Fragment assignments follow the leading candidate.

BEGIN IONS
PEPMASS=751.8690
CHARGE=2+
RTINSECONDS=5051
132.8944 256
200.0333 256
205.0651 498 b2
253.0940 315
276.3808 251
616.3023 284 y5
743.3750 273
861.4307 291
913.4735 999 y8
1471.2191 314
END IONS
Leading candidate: GM[+15.9949]LSGGAPLSPDTQR (prob. 60%)
Precursor neutral mass: 1501.723 Da

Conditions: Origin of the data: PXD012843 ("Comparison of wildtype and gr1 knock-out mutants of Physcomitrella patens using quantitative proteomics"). The analysed material came from Physcomitrium patens. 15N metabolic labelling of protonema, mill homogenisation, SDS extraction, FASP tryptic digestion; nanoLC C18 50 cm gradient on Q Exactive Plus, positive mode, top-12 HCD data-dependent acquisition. The sample: material: protonema; treatment: high light; time: 1 h; mixed genotypes: wild type background (plastid roGFP2 sensor line) and gr1 knockout. The digesting enzyme was trypsin. Fragmentation type: HCD.